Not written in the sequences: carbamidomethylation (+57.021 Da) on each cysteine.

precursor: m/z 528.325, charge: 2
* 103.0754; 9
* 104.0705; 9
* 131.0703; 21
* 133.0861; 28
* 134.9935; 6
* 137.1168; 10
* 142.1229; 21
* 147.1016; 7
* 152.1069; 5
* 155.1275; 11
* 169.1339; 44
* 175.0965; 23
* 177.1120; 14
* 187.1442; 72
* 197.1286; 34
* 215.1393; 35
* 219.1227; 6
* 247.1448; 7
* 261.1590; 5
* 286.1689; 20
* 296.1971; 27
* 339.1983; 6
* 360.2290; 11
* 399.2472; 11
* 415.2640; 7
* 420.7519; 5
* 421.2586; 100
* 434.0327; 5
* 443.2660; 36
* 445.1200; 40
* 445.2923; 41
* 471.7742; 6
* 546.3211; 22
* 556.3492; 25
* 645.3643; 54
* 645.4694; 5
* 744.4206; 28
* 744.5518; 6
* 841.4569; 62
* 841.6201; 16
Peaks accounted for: 155.13 -> y1 | 286.17 -> y2 | 399.25 -> y3 | 546.32 -> y4 | 421.26 -> y7 2+ | 471.77 -> y8 2+ | 215.14 -> b2 | 137.12 -> y1-H2O | 197.13 -> b2-H2O | 187.14 -> a2 | 247.14 -> VF internal | 261.16 -> FI internal | 296.20 -> PVV internal | 360.23 -> VFI internal | 443.27 -> PVVF internal | 556.35 -> PVVFI internal
Proposed peptides:
#1 ITPVVFIMK(+8) - 99%
Modifications: a heavy SILAC label on K9
Molecular formula: C45[13C]6H86N8[15N]2O11S
Theoretical neutral mass: 1054.6340 Da
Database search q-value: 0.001
Source protein: Dihydrolipoyllysine-residue acetyltransferase component of pyruvate dehydrogenase complex (aceF, P06959)
Position in protein: 457-465
Stretches of unproven order: P3-V5

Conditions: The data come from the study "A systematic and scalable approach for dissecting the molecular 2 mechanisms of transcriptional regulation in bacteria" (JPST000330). The sample was prepared from Escherichia coli. SILAC-labelled E. coli lysates were enriched for proteins binding immobilised promoter DNA versus scrambled DNA, digested and analysed by LC-MS/MS on an LTQ Orbitrap Elite. The proteins were cleaved with trypsin. Spectra were recorded on LTQ Orbitrap Elite using HCD fragmentation.